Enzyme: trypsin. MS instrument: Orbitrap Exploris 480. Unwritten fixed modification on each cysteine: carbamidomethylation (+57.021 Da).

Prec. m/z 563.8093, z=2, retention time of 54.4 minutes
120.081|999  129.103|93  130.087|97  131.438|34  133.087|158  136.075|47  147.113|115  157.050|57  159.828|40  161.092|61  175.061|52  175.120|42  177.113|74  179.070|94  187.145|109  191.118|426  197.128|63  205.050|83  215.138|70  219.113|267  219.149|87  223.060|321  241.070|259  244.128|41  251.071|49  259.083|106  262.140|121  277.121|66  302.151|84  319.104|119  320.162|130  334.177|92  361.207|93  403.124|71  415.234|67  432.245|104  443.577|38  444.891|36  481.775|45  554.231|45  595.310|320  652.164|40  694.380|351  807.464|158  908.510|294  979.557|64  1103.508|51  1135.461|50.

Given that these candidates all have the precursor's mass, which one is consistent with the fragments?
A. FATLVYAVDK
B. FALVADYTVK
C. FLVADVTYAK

Best fit: A

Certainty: 0.99
Marked peaks: Imm-F 120.081 | y1-H2O 129.103 | y1-NH3 130.087 | Imm-Y 136.075 | y1 147.113 | TL-CO internal 187.145 | a2 191.118 | TL-H2O internal 197.128 | TL internal 215.138 | b2 219.113 | y2-H2O 244.128 | y2 262.140 | b3-H2O 302.151 | b3 320.162 | VYA internal 334.177 | y3 361.207 | b4-H2O 415.234 | y4 432.245 | y5 595.310 | y6 694.380 | y7 807.464 | y8 908.510 | y9 979.557